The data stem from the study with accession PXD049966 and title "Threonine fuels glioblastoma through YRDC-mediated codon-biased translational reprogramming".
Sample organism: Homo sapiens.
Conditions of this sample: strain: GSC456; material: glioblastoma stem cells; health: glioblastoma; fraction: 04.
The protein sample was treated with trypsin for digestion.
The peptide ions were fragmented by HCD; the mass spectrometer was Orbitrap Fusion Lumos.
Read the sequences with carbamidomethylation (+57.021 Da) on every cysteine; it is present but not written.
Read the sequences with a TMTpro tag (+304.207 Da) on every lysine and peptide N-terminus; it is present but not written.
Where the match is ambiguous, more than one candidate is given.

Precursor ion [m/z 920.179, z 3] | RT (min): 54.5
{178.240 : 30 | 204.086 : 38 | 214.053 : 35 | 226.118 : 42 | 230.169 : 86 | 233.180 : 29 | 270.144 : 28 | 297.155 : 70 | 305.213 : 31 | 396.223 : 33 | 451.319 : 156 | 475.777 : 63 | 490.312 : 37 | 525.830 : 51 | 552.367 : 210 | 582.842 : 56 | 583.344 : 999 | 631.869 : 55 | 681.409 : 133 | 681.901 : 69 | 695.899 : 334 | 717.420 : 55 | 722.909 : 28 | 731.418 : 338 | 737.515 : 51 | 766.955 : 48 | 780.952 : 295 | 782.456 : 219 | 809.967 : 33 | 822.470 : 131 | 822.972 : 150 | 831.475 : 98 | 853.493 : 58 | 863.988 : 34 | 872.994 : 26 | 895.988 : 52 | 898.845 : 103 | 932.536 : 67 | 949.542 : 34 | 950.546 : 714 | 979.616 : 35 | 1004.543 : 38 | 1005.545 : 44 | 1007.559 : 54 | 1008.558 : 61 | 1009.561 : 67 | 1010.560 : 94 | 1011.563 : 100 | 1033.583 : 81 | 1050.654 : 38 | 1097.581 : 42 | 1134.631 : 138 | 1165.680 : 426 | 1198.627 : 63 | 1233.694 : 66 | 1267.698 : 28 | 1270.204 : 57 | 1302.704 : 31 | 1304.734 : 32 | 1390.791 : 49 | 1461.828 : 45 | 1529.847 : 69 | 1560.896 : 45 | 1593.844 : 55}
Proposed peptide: KQNADPQAVTM(+15.99)PATETK (high)
Chemical formula: C100[13C]21H203N25[15N]6O38S; Theoretical neutral mass: 2757.5153 Da; Share of listed intensity explained: 83%; Backbone bonds with an ion: 15 of 16; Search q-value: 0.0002; Protein: Melanoma-associated antigen D2 (MAGED2, Q9UNF1); Protein positions: 108-124; Organism: Homo sapiens; Residues whose order the peaks leave open: Q2-N3
Peak labels: 226.118 internal-PQ; 270.144 internal-PAT; 297.155 internal-PQA; 305.213 whole tag; 396.223 internal-PQAV; 451.319 y1; 475.777 y6++; 490.312 b3++; 525.830 b4++; 552.367 y2; 583.344 b5++; 631.869 b6++; 681.409 y3; 695.899 b7++; 722.909 b8-NH3++; 731.418 b8++; 737.515 b1; 780.952 b9++; 782.456 y4; 822.470 b10-H2O++; 822.972 b10-H2O++ isotope; 831.475 b10++; 853.493 y5; 895.988 b11-H2O++; 898.845 prec-CH4SO+++; 932.536 y6-H2O; 950.546 y6; 979.616 b3; 1033.583 y7-CH4SO; 1050.654 b4; 1097.581 y7; 1134.631 y8-CH4SO; 1165.680 b5; 1198.627 y8; 1233.694 y9-CH4SO; 1304.734 y10-CH4SO; 1390.791 b7; 1461.828 b8; 1529.847 y12-CH4SO; 1560.896 b9; 1593.844 y12